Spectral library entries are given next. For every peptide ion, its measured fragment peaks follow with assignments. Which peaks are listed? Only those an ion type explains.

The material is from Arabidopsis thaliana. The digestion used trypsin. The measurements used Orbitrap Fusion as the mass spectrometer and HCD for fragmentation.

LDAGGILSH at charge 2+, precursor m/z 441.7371
86.096	100	L/I immonium
110.071	10	H immonium
156.077	41	y1
201.123	36	a2
225.098	13	y2-H2O
228.135	5	internal GGI
229.118	44	b2
243.109	43	y2
299.171	7	internal AGGI
300.154	3	b3
301.114	7	internal DAGG
338.183	4	y3-H2O
356.193	23	y3
386.203	5	a5
414.199	6	b5
526.297	7	y5
583.321	14	y6
654.357	21	y7
769.383	16	y8
How sure: near certain, 99%

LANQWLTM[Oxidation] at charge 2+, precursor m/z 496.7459
84.044	5	Q-NH3 immonium
86.096	54	L/I immonium
87.055	7	N immonium
157.133	25	a2
159.092	9	W immonium
166.053	100	y1
185.128	15	b2
203.103	13	y2-CH4SO
243.109	20	internal NQ
249.091	17	y2-H2O
267.101	73	y2
272.176	6	internal WL-CO
299.170	5	b3
300.171	7	internal WL
314.147	11	internal ANQ
362.174	9	y3-H2O
380.186	5	y3
401.220	5	internal WLT
427.230	16	b4
429.188	14	internal NQW
500.229	6	internal ANQW
542.271	5	internal NQWL
548.256	4	y4-H2O
585.314	7	a5
613.311	11	b5
How sure: near certain, 99%

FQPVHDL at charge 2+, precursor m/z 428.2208
86.096	3	L/I immonium
110.071	29	H immonium
120.080	100	F immonium
237.134	5	internal VH
253.093	18	internal HD
259.108	9	b2-NH3
276.135	8	b2
334.188	13	internal PVH
345.685	1	y6-H2O^2
352.163	2	internal VHD
366.176	2	y3-H2O
384.189	38	y3
449.216	7	internal PVHD
483.257	4	y4
562.296	3	y5-H2O
580.312	14	y5
691.337	3	y6-NH3
How sure: very likely, 95%